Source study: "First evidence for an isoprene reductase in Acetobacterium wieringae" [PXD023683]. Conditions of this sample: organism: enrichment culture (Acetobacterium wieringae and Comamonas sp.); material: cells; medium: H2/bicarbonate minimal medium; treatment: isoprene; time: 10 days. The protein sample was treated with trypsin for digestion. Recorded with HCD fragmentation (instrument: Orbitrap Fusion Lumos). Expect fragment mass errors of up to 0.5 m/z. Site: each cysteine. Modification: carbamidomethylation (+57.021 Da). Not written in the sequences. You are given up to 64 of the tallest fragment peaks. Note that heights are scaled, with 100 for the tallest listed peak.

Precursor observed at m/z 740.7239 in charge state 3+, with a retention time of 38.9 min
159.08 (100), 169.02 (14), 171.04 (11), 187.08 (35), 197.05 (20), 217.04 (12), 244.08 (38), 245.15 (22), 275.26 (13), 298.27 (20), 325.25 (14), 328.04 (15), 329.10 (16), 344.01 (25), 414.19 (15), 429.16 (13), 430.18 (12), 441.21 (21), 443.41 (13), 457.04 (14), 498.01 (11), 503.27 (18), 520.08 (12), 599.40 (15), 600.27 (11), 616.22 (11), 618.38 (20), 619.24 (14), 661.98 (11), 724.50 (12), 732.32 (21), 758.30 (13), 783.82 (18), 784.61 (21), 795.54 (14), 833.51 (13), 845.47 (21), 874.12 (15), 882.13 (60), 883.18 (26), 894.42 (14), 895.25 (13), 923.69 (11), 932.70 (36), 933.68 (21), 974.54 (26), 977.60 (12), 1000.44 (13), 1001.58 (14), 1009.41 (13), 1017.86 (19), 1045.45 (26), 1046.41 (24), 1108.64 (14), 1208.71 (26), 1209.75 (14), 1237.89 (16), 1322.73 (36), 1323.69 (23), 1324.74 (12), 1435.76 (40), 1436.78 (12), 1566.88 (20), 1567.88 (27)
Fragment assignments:
- a2, 159.08
- y15^2, 882.13
- y12, 1435.76
- b3, 244.08
- y11, 1322.73
- y16^2, 932.70
- b2, 187.08
- y9, 1045.45
- y10, 1208.71
- y8, 974.54
- y11 13C, 1323.69
- y7, 845.47
- y13, 1566.88
- y5, 618.38
- y18^2, 1017.86
- y4, 503.27
- y13^2, 783.82
- b2-H2O, 169.02
- y10 13C, 1209.75
- y2, 275.26
- y14^2, 833.51
- y12 13C, 1436.78
- y16-H2O^2, 923.69
- y11^2, 661.98
- b10-H2O^2, 498.01
Peptide candidates:
#1 SVGITPVMLNYAENLDDLKK 99%
Modifications: none
Formula: C98H162N24O32S
Precursor mass error: -0.4 ppm
Explained intensity: 52%
Bonds covered: 15 of 19
Neutral mass: 2219.150 Da
Residues the ladder does not order: S1-V2, N14-L15, D17-L18